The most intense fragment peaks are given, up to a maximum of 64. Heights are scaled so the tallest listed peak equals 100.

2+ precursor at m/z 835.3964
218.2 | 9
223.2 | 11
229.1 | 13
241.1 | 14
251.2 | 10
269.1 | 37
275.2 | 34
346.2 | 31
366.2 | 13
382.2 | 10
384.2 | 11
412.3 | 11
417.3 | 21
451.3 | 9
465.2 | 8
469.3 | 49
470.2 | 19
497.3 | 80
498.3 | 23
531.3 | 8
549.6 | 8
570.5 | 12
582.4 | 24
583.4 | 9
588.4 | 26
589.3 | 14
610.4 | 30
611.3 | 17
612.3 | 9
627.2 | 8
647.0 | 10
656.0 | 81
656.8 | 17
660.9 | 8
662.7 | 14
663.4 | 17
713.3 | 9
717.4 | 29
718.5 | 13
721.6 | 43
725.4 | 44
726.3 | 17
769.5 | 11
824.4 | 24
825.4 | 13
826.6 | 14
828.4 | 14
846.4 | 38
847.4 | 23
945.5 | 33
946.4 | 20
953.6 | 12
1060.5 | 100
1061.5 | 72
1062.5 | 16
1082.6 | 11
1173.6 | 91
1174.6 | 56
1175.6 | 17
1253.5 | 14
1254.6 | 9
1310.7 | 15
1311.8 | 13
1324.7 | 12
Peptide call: LDMHLDVEEGNAAGAK
Confidence in the match: 99%
Mods: none | Elemental formula: C69H112N20O26S | Monoisotopic mass: 1668.7777 Da | Intensity explained: 77% | Bonds covered: 13 of 15 | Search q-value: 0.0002
Peak annotations:
218.2,y2
229.1,b2
275.2,y3
346.2,y4
417.3,y5
469.3,a4
497.3,b4
498.3,b4 M+1
531.3,y6
582.4,a5
588.4,y7
610.4,b5
656.0,y13++
717.4,y8
718.5,y8 M+1
721.6,y14++
725.4,b6
726.3,b6 M+1
824.4,b7
825.4,b7 M+1
826.6,precursor-H2O++
828.4,y9-H2O
846.4,y9
847.4,y9 M+1
945.5,y10
946.4,y10 M+1
953.6,b8
1060.5,y11
1061.5,y11 M+1
1082.6,b9
1173.6,y12
1174.6,y12 M+1
1253.5,b11
1254.6,b11 M+1
1310.7,y13
1311.8,y13 M+1
1324.7,b12

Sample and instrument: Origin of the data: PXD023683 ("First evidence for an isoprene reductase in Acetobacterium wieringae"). Experimental condition: organism: enrichment culture (Acetobacterium wieringae and Comamonas sp.); material: cells; medium: H2/bicarbonate minimal medium; treatment: isoprene; time: 10 days. The digestion used trypsin. The peptide ions were fragmented by HCD; the mass spectrometer was Orbitrap Fusion Lumos. Fragments were measured at unit resolution, so match them within 0.5 m/z.